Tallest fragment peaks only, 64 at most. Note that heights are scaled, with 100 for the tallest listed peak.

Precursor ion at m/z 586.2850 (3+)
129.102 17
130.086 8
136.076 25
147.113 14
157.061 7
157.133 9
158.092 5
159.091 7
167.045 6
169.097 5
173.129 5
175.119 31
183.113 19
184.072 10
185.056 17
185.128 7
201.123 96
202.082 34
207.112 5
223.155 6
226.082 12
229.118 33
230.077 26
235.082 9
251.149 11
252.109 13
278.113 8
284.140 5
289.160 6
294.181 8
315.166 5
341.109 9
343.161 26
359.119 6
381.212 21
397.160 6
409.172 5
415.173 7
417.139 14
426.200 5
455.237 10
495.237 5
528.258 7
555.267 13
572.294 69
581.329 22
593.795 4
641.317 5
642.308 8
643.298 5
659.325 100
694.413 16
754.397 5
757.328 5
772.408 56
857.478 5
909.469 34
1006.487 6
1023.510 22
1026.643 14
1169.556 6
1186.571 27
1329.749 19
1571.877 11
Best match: VENDIYNHLSPWNR, probability 99%
PTMs: none; Chemical formula: C78H113N23O24; Theoretical neutral mass: 1755.8329 Da; Mass error: +0.2 ppm; Bonds covered: 10 of 13; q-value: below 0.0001
Explained peaks:
- 659.325: y5
- 201.123: a2
- 572.294: y4
- 772.408: y6
- 909.469: y7
- 229.118: b2
- 175.119: y1
- 1186.571: y9
- 343.161: b3
- 230.077: internal-ND
- 136.076: immonium Y
- 1023.510: y8
- 555.267: y4-NH3
- 252.109: internal-NH
- 251.149: internal-HL
- 455.237: y7++
- 341.109: internal-END-H2O
- 278.113: internal-YN
- 415.173: internal-YNH
- 528.258: internal-IYNH
- 159.091: immonium W
- 223.155: internal-HL-CO
- 359.119: internal-END
- 1006.487: y8-NH3
- 289.160: y2
- 1169.556: y9-NH3
- 284.140: internal-PW
- 158.092: y1-NH3
- 315.166: a3
- 641.317: y5-H2O
- 754.397: y6-H2O
- 593.795: y9++
Probable second peptide in the scan: SNNYISISFK, 2+, precursor 586.80. Ions: y1 147.113, b2 202.082, y2 294.181, y3 381.212, y5 581.329, y6 694.413, y7 857.478

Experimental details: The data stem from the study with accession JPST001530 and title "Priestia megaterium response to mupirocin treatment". Sample origin: Priestia megaterium NBRC 15308 = ATCC 14581. The study examines the expression of two isoleucyl-tRNA synthetase genes (ileS1, constitutive; ileS2, stress-induced and conferring mupirocin resistance) in Priestia megaterium. Cells were grown under control conditions and with mupirocin, and their proteomes were analysed. Conditions of this sample: strain: NBRC 15308 (ATCC 14581). Enzymatic digestion was performed using trypsin. Instrument | Q Exactive.